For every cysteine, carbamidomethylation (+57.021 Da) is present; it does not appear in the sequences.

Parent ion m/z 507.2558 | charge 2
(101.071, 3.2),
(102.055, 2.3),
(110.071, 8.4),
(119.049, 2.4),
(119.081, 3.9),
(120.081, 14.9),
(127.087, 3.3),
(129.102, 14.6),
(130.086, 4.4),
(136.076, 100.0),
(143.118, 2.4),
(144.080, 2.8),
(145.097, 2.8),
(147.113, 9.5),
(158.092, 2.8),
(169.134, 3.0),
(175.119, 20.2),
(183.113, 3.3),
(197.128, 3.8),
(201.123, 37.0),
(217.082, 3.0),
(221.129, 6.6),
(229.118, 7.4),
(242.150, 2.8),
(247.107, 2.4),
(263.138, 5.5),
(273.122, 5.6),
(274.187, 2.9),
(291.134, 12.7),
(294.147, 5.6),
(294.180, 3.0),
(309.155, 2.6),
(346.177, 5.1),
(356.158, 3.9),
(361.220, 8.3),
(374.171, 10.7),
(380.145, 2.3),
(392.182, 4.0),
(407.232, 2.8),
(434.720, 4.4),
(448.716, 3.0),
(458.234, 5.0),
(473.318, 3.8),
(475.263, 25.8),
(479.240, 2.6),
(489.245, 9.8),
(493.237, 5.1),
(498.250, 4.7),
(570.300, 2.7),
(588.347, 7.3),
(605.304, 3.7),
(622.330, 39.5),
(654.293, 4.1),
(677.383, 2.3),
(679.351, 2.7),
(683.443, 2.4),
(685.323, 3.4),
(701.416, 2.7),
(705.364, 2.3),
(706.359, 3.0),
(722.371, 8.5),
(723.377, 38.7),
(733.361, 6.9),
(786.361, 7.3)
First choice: [+27.9949]-VYTFNSVR - likely
Assigned peaks: 136.076 (immonium Y); 622.330 (y5); 723.377 (y6); 475.263 (y4); 175.119 (y1); 120.081 (immonium F); 291.134 (b2); 374.171 (b3-H2O); 361.220 (y3); 273.122 (b2-H2O); 263.138 (a2); 458.234 (y4-NH3); 498.250 (p-H2O++); 434.720 (y7-H2O++); 392.182 (b3); 605.304 (y5-NH3); 706.359 (y6-NH3); 274.187 (y2); 158.092 (y1-NH3); 705.364 (y6-H2O)

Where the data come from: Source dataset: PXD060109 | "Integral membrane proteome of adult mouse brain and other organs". This one is from Mus musculus. Sample conditions: genotype: wild type; material: forebrain; extract: integral membrane fraction (carbonate-extracted); time: adult. Protein digestion was performed with trypsin.